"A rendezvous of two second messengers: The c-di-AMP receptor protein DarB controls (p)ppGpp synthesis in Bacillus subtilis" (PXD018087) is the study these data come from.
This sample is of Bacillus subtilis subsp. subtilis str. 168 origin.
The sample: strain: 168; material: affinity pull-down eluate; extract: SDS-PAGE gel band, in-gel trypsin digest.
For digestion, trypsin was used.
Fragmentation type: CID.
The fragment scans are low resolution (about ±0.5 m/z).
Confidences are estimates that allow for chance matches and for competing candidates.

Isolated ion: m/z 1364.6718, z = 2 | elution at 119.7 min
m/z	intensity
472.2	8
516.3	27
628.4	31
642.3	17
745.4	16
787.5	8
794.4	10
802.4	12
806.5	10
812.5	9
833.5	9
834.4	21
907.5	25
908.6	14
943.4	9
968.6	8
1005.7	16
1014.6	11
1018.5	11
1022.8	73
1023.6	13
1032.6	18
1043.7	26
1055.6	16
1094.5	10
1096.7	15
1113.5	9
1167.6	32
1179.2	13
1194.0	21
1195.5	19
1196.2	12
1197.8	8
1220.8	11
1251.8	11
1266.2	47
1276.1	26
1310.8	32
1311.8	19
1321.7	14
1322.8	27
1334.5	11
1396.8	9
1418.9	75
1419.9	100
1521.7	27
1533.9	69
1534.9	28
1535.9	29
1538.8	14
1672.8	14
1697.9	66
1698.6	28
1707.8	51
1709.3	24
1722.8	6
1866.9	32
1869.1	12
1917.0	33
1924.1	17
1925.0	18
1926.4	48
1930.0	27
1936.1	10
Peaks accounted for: 1418.9 is y12, 1022.8 is y8, 1533.9 is y13, 1917.0 is b19-H2O, 1310.8 is b13, 1866.9 is y16, 1534.9 is y13 M+1, 516.3 is y4, 907.5 is y7, 1195.5 is b12, 1311.8 is b13 M+1, 1925.0 is y17 M+1, 1032.6 is b11, 642.3 is b7, 1924.1 is y17, 1005.7 is y8-NH3, 908.6 is y7 M+1, 1321.7 is y11, 1023.6 is y8 M+1, 1014.6 is b11-H2O, 794.4 is y6, 787.5 is b8-H2O
Candidate: VVGISDAYGGLYDPEGLDIDYLLDR [fairly high]
Modified residues: none | Molecular formula: C123H186N28O42 | Precursor mass error: +0.4 ppm | Intensity explained: 40% | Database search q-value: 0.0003 | Protein's organism: Bacillus subtilis